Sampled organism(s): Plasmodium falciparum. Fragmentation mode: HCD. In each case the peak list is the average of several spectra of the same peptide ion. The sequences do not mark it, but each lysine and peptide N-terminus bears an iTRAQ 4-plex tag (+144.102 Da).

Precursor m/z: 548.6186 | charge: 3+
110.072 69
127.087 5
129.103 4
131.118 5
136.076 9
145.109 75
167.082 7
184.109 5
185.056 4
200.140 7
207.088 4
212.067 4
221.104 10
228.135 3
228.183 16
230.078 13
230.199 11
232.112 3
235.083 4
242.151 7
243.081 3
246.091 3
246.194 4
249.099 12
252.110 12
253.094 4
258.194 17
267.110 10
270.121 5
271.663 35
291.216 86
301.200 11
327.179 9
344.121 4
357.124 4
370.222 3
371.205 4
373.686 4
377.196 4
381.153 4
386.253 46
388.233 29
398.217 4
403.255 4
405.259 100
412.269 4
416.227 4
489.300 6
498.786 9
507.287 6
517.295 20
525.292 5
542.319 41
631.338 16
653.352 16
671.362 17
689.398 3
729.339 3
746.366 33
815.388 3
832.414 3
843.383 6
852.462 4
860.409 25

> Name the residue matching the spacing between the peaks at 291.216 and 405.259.
Peak-to-peak difference 114.043; matches asparagine (N), residue mass 114.043.

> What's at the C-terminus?
K (lysine).

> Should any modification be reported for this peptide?
No, none.

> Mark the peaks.
291.216: y1 +K, 405.259: y2 +N, 542.319: y3 +H, 271.663: y3++, 671.362: y4 +E, 258.194: b1 +I, 386.253: b2 +Q, 517.295: b3 +M, 631.338: b4 +N, 746.366: b5 +D, 860.409: b6 +N, 388.233: y2-NH3, 525.292: y3-NH3, 653.352: y4-H2O, 327.179: y4-H2O++, 729.339: b5-NH3, 843.383: b6-NH3, 230.199: a1, 489.300: a3, 832.414: a6, 200.140: internal NI-CO, 228.135: internal NI, 230.078: internal ND, 246.091: internal MN, 249.099: internal EH-H2O, 252.110: internal HN, 267.110: internal EH, 344.121: internal NDN, 381.153: internal EHN, 110.072: immonium H, 145.109: intact tag

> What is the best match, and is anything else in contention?
IQMNDNIEHNK (prob. 99%)